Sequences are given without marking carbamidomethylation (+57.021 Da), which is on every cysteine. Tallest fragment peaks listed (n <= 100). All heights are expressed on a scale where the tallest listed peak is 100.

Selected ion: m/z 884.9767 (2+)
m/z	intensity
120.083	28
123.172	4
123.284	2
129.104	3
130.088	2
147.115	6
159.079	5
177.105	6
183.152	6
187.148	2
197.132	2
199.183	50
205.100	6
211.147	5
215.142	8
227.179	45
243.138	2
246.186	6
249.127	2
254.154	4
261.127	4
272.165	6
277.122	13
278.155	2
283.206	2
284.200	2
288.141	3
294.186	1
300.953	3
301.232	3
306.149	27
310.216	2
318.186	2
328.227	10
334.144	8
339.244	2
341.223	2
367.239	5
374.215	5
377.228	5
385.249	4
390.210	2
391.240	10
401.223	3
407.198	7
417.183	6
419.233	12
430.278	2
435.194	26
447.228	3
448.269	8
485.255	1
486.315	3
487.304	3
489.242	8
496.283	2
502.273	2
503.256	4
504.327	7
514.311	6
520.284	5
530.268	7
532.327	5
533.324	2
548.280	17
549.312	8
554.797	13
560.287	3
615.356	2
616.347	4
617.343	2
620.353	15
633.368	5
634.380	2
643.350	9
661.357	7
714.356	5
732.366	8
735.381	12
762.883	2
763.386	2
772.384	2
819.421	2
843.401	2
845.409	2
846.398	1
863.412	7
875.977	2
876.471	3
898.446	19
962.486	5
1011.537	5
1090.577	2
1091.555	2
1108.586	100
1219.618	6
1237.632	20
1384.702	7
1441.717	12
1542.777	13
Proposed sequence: ILTGFEPIYDATAMVK
ID confidence: secure
Could also be: -
Modifications: none
Calculated mass: 1767.9117 Da
Precursor error: +15.3 ppm
Matched intensity: 77%
Backbone bonds with an ion: 14 of 15
From protein: Glutamyl-tRNA(Gln) amidotransferase subunit A (gatA, A0A1D2L951)
Protein positions: 93-108
Protein's organism: Brochothrix thermosphacta
Observed mass: 1767.939 Da
Residues whose order the peaks leave open: none
What each peak is: 1108.586 [y10]; 199.183 [a2]; 227.179 [b2]; 120.083 [Imm-F]; 306.149 [internal-TGF]; 435.194 [internal-TGFE]; 1237.632 [y11]; 898.446 [y8]; 620.353 [y6]; 554.797 [y10^2]; 277.122 [internal-FE]; 1542.777 [y14]; 1441.717 [y13]; 735.381 [y7]; 419.233 [internal-LTGF]; 328.227 [b3]; 643.350 [b6-H2O]; 549.312 [y5]; 334.144 [internal-GFE]; 489.242 [internal-PIYD]; 215.142 [internal-LT]; 448.269 [y4]; 1384.702 [y12]; 147.115 [y1]; 205.100 [internal-GF]; 177.105 [internal-GF-CO]; 246.186 [y2]; 1219.618 [y11-H2O]; 183.152 [internal-PI-CO]; 514.311 [b5-H2O]; 272.165 [internal-LTG]; 367.239 [b4-H2O]; 374.215 [internal-PIY]; 1011.537 [y9]; 211.147 [internal-PI]; 377.228 [y3]; 159.079 [internal-TG]; 385.249 [b4]; 254.154 [internal-LTG-H2O]; 503.256 [internal-EPIY]; 288.141 [internal-TGF-H2O]; 876.471 [precursor-H2O^2 isotope]; 129.104 [y1-H2O]; 1090.577 [y10-H2O]; 187.148 [internal-LT-CO]; 875.977 [precursor-H2O^2]; 763.386 [y14-H2O^2 isotope]; 130.088 [y1-NH3]; 1091.555 [y10-NH3]; 819.421 [y15-H2O^2]; 197.132 [internal-LT-H2O]; 249.127 [internal-FE-CO]; 310.216 [b3-H2O]; 762.883 [y14-H2O^2]

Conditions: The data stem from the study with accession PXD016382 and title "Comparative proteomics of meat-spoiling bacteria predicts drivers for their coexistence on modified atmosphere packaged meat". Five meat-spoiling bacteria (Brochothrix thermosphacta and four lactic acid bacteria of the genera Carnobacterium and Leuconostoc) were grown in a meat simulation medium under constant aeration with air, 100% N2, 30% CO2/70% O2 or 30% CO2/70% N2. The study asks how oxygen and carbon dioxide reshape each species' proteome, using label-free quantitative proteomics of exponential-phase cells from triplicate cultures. The sample: material: bacterial cells; medium: meat simulation medium; time: exponential growth phase. Digestion enzyme: trypsin. The peptide ions were fragmented by HCD; the mass spectrometer was Q Exactive HF-X.